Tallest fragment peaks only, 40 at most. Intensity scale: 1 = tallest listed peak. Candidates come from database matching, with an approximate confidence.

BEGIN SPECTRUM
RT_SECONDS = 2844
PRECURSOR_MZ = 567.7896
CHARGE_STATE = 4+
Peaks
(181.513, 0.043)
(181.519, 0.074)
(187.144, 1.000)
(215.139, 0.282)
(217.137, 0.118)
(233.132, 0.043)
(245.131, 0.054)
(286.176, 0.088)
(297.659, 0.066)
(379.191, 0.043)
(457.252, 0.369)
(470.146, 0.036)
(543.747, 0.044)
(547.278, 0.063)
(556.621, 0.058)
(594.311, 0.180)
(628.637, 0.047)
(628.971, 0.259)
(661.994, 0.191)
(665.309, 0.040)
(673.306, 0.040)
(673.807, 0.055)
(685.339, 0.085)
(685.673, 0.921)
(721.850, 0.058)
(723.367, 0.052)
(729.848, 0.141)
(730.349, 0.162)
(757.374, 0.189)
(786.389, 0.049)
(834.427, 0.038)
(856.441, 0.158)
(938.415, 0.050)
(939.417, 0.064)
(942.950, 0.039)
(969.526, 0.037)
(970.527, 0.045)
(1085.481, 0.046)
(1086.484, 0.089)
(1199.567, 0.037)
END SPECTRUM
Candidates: {"TLAVGC(cam)HDLGQFIVYHPQGR": "90%"}
Modified residues: carbamidomethylation on C6
Error: +1.0 ppm
Share of listed intensity explained: 48%
Bonds covered: 8 of 19
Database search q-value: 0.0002
Protein: V-type proton ATPase subunit H (CHLRE_01g027800v5, A8HQ97)
Residues: 398-417
Observed mass: 2267.129 Da
Order taken from the database: T1-L2, G5-F12, P17-R20
Matched peaks: 187.144 is a2+, 457.252 is y4+, 215.139 is b2+, 757.374 is y6+, 594.311 is y5+, 856.441 is y7+, 286.176 is b3+, 685.339 is y18+++, 297.659 is y5++, 628.637 is y16+++, 970.527 is y8+ M+1, 379.191 is y6++, 969.526 is y8+, 470.146 is GC(cam)HD internal

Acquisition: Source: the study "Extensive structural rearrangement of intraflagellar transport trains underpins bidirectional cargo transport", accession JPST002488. The sample under study is from Chlamydomonas reinhardtii. Experimental condition: strain: CC-4422 (dhc1b-3, mt+); genotype: dhc1b-3 temperature-sensitive dynein-2 heavy chain mutant; material: cilia; treatment: 34 °C for 10 hours, in situ DSSO cross-linking; medium: Tris-acetate-phosphate (TAP); extract: DSSO cross-linked peptides, size exclusion chromatography fraction; fraction: SEC C4. Digested with trypsin. Analysis was carried out on Orbitrap Eclipse.